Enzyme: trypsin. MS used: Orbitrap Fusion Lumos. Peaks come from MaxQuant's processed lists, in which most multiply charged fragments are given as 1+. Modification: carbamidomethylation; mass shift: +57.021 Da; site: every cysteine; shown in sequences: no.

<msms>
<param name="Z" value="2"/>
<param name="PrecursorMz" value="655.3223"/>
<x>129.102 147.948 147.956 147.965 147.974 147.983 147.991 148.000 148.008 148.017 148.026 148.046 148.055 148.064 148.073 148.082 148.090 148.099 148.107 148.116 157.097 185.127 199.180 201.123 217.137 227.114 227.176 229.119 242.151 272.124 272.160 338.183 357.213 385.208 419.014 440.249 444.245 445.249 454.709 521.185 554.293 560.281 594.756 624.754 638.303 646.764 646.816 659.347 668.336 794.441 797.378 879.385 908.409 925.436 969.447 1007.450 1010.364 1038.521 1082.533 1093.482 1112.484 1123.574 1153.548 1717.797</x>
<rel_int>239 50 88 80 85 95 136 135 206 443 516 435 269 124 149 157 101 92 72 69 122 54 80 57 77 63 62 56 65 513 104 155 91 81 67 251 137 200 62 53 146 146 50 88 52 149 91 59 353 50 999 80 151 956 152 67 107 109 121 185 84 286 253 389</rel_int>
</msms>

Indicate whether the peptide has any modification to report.
Yes, this peptide has a heavy SILAC label on R12.

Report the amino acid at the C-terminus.
Arginine, i.e. R.

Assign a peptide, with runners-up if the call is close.
GVDLQENNPASR[Label:13C(6)15N(4)] (99%)

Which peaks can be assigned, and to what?
129.102 a2+, 157.097 b2+, 185.127 y1+, 201.123 int(DL-CO), 229.119 int(DL), 242.151 int(LQ), 272.124 b3+, 272.160 y2+, 357.213 a4+, 385.208 b4+, 440.249 y4+, 454.709 y8-NH3++, 554.293 y5+, 646.816 precursor-NH3++, 668.336 y6+, 797.378 y7+, 908.409 y8-NH3+, 925.436 y8+, 1038.521 y9+, 1153.548 y10+

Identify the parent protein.
Ras-related protein Rab-5C (RAB5C, P51148), residues 199 to 210.

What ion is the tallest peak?
m/z 797.378 is y7+: the last 7 residues (ENNPASR), charge 1+.